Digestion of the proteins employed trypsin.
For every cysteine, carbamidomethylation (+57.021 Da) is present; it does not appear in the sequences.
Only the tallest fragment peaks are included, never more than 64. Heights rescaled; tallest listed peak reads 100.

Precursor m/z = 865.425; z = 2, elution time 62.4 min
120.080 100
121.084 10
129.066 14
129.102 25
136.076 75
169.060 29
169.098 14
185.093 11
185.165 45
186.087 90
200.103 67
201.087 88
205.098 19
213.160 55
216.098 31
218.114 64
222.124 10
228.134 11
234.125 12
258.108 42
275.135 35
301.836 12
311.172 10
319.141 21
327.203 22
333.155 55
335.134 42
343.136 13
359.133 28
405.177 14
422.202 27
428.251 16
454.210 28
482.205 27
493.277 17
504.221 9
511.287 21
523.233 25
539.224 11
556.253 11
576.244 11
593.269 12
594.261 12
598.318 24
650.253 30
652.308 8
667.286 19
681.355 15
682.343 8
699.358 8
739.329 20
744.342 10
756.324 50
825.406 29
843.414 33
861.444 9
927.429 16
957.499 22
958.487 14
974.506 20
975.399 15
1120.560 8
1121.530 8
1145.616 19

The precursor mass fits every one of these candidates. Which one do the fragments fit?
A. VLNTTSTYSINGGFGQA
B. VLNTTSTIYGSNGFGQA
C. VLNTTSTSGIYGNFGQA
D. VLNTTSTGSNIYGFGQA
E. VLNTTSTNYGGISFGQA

Answer: C
Totals of matched b and y ions: 6 for A, 7 for B, 9 for C, 7 for D and 6 for E.

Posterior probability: 99%
Labelled peaks:
y2 218.11
y3 275.14
y4 422.20
y6 593.27
y7 756.32
b2 213.16
b3 327.20
b4 428.25
b10 974.51
y2-H2O 200.10
y2-NH3 201.09
y3-NH3 258.11
y4-NH3 405.18
y6-NH3 576.24
b5-H2O 511.29
b6-H2O 598.32
b9-H2O 843.41
b10-NH3 957.50
b11-NH3 1120.56
a2 185.17
internal GQ 186.09
internal FG 205.10
internal NT 216.10
internal LN 228.13
internal GNF 319.14
internal FGQ 333.16
internal YGN 335.13
internal YGNF 482.21
immonium F 120.08
immonium Y 136.08
immonium F isotope 121.08